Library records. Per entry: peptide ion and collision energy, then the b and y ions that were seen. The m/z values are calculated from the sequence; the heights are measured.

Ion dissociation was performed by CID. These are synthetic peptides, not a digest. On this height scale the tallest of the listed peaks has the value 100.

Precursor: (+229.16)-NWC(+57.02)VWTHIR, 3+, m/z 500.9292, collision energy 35
175.119 6 y1
213.135 6 y3^2+
263.658 9 y4^2+
288.203 14 y2
344.213 7 b1
356.698 22 y5^2+
406.232 7 y6^2+
425.262 43 y3
486.248 5 y7^2+
526.310 92 y4
530.292 8 b2
579.287 3 y8^2+
607.292 12 b7^2+
663.834 8 b8^2+
690.323 41 b3
712.389 100 y5
789.392 63 b4
811.457 17 y6
975.471 4 b5
1076.519 3 b6

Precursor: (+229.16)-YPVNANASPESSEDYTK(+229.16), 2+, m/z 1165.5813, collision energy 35
376.276 8 y1
393.234 30 b1
477.323 10 y2
490.286 3 b2
589.355 12 b3
640.387 63 y3
642.811 2 y9^2+
703.398 17 b4
755.414 18 y4
774.435 16 b5
871.408 2 y14^2+
884.456 6 y5
888.478 23 b6
959.515 30 b7
969.468 18 y16^2+
971.488 13 y6
1046.547 47 b8
1058.520 33 y7
1143.600 4 b9
1187.563 4 y8
1272.642 16 b10
1284.616 100 y9
1359.674 6 b11
1371.648 42 y10
1442.685 20 y11
1446.706 2 b12
1556.728 17 y12
1575.749 8 b13
1627.765 12 y13
1690.776 37 b14
1741.808 11 y14
1840.876 1 y15
1853.839 3 b15
1937.929 40 y16
1954.887 5 b16

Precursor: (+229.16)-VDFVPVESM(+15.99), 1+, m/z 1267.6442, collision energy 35
444.266 25 b2
578.249 10 y5
591.334 32 b3
677.317 1 y6
690.402 100 b4
787.455 3 b5
886.524 17 b6
1015.566 37 b7
1102.598 19 b8

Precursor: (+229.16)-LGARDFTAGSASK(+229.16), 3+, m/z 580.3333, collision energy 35
267.676 1 y3^2+
314.211 11 b4^2+
339.703 1 y5^2+
343.254 14 b1
371.724 100 b5^2+
375.221 6 y6^2+
376.276 41 y1
400.276 14 b2
445.258 19 b6^2+
463.308 78 y2
471.313 22 b3
495.782 31 b7^2+
499.279 9 y8^2+
531.301 21 b8^2+
534.345 64 y3
556.793 29 y9^2+
559.811 73 b9^2+
603.327 34 b10^2+
621.377 44 y4
627.414 1 b4
634.843 1 y10^2+
638.846 27 b11^2+
670.362 8 y11^2+
678.398 77 y5
682.362 28 b12^2+
698.873 75 y12^2+
742.441 12 b5
749.435 39 y6
850.483 8 y7
990.557 3 b7
997.552 28 y8
1061.594 4 b8
1112.578 4 y9
1118.616 2 b9
1205.648 2 b10
1276.685 2 b11
1363.717 2 b12

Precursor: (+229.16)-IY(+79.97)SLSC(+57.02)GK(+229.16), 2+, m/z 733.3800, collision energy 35
343.254 42 b1
376.276 38 y1
397.226 1 y5^2+
433.297 53 y2
440.742 1 y6^2+
562.256 2 y7^2+
586.284 35 b2
593.328 62 y3
673.316 20 b3
680.360 100 y4
786.400 44 b4
793.444 36 y5
873.432 9 b5
880.476 63 y6
1033.463 10 b6
1090.484 24 b7
1123.506 58 y7

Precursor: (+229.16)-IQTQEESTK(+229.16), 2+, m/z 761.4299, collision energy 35
343.254 62 b1
376.276 81 y1
471.313 57 b2
475.753 16 y6^2+
477.323 30 y2
526.277 16 y7^2+
564.355 100 y3
572.361 46 b3
590.306 27 y8^2+
693.398 84 y4
700.419 62 b4
822.441 43 y5
829.462 54 b5
950.499 38 y6
958.504 78 b6
1045.536 22 b7
1051.547 81 y7
1146.584 30 b8
1179.605 76 y8

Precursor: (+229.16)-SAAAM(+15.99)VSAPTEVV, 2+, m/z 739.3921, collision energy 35
388.239 1 b2
459.276 2 b3
530.314 2 b4
544.298 47 y5
615.335 12 y6
677.349 7 b5
702.367 13 y7
776.417 25 b6
801.435 4 y8
863.449 16 b7
934.487 100 b8
948.471 2 y9
1019.508 1 y10
1261.630 3 b11

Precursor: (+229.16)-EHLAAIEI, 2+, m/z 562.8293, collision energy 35
261.145 3 y2
340.700 4 b4^2+
374.229 3 y3
376.219 31 b5^2+
432.761 14 b6^2+
445.266 2 y4
496.272 6 b2
497.282 100 b7^2+
516.303 3 y5
609.356 5 b3
680.393 5 b4
751.430 9 b5
766.446 1 y7
864.514 19 b6

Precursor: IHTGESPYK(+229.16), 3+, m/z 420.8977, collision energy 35
251.150 2 b2
313.151 4 b6^2+
318.700 100 y3^2+
362.216 27 y4^2+
376.276 36 y1
409.219 22 b4
443.209 13 b8^2+
505.771 3 y7^2+
538.262 5 b5
539.339 19 y2
625.294 29 b6
636.392 3 y3

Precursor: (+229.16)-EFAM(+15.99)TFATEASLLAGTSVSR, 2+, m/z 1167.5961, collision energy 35
359.213 25 b1
448.251 11 y4
506.281 32 b2
531.301 4 y11^2+
549.299 14 y5
577.318 61 b3
606.321 54 y6
677.358 50 y7
724.354 18 b4
790.442 50 y8
805.923 4 y16^2+
825.401 21 b5
879.441 11 y17^2+
903.526 25 y9
972.470 36 b6
988.493 7 y19^2+
990.558 57 y10
1043.507 46 b7
1061.595 100 y11
1144.555 68 b8
1190.638 36 y12
1273.597 29 b9
1291.685 64 y13
1344.634 25 b10
1362.722 89 y14
1431.666 14 b11
1509.791 50 y15
1544.750 7 b12
1610.838 50 y16
1657.834 25 b13
1728.872 14 b14
1757.874 14 y17
1828.911 11 y18
1886.941 4 b16
1975.979 14 y19

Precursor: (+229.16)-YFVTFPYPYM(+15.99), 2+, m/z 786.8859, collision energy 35
329.117 3 y2
426.169 64 y3
589.233 2 y4
639.370 7 b3
686.285 65 y5
740.418 13 b4
833.354 12 y6
887.486 65 b5
934.401 7 y7
984.539 1 b6
1033.470 1 y8
1147.603 100 b7
1407.719 5 b9

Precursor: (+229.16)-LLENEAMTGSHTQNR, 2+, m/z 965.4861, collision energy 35
289.162 3 y2
343.254 42 b1
400.194 6 y7^2+
417.220 11 y3
450.718 3 y8^2+
456.338 56 b2
516.238 1 y9^2+
518.268 27 y4
585.381 61 b3
616.278 4 y11^2+
655.327 19 y5
673.299 6 y12^2+
699.424 35 b4
706.856 6 b11^2+
737.821 10 y13^2+
742.359 20 y6
757.380 10 b12^2+
794.363 3 y14^2+
799.381 49 y7
821.409 30 b13^2+
828.466 86 b5
878.430 25 b14^2+
899.504 78 b6
900.428 90 y8
1030.544 48 b7
1031.469 76 y9
1102.506 100 y10
1131.592 28 b8
1188.613 11 b9
1231.548 23 y11
1275.645 19 b10
1345.591 81 y12
1412.704 13 b11
1474.634 41 y13
1587.718 67 y14
1641.810 3 b13
1755.853 38 b14